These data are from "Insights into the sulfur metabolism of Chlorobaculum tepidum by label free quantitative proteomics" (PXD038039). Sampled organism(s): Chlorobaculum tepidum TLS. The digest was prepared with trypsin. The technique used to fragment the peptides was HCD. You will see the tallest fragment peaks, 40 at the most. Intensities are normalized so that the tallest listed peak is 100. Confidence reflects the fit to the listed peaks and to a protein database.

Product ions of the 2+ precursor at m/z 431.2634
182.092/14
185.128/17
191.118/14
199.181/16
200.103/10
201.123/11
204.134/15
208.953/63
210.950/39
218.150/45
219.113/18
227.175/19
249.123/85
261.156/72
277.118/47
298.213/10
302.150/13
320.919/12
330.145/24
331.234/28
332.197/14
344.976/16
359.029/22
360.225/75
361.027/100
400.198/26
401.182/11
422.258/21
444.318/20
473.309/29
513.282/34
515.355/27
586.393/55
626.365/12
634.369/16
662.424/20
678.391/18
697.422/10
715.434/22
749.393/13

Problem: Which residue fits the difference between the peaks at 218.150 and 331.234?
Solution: The difference is 113.084, which corresponds to leucine or isoleucine (L/I), residue mass 113.084.

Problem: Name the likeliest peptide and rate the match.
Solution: QAFALLAK
Conf.: 0.99

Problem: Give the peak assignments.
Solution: 218.150 is y2 | 331.234 is y3 | 444.318 is y4 | 515.355 is y5 | 662.424 is y6 | 200.103 is b2 | 201.123 is y2-NH3 | 182.092 is b2-H2O | 330.145 is b3-NH3 | 400.198 is b4-H2O | 401.182 is b4-NH3 | 513.282 is b5-H2O | 626.365 is b6-H2O | 422.258 is p-H2O²⁺ | 298.213 is int ALL | 332.197 is int FAL
Likely co-fragmented peptide: FELIVGGK/2 at m/z 431.76, with 204.134 is y2 | 261.156 is y3 | 277.118 is b2 | 360.225 is y4 | 473.309 is y5 | 586.393 is y6 | 715.434 is y7